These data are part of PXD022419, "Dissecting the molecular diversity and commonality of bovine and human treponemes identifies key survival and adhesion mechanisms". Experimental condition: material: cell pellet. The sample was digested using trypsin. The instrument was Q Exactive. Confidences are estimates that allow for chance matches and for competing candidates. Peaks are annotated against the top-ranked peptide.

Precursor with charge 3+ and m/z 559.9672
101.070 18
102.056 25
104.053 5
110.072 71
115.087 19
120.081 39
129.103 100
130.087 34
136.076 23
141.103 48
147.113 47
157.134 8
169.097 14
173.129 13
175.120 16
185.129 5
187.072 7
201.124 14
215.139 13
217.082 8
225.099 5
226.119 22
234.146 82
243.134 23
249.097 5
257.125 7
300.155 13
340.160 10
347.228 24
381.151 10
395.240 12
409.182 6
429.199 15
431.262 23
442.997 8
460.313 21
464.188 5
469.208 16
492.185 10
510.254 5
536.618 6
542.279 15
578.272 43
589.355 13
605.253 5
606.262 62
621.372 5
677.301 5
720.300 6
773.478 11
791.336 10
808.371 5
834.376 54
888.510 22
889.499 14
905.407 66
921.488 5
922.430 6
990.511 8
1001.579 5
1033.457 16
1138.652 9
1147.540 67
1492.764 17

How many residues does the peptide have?
15 amino acid residues.

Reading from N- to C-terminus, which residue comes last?
It is lysine (K).

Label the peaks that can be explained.
147.113 is y1 +K, 234.146 is y2 +S, 347.228 is y3 +L, 460.313 is y4 +L, 589.355 is y5 +E, 773.478 is y7 +AL, 888.510 is y8 +D, 1001.579 is y9 +I, 1138.652 is y10 +H, 169.097 is b2 +AP, 677.301 is b6, 905.407 is b8 +ID, 129.103 is y1-H2O, 130.087 is y1-NH3, 1492.764 is y13-NH3, 141.103 is a2, 300.155 is internal IDA, 340.160 is internal PQN, 381.151 is internal NEH, 429.199 is internal DALE, 469.208 is internal PQNE, 606.262 is internal PQNEH, 101.070 is imm Q, 102.056 is imm E, 110.072 is imm H

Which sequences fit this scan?
APQNEHIDALELLSK
Conf.: 99%

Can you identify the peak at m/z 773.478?
The peak at m/z 773.478 is y7: the last 7 residues (ALELLSK), charge 1+.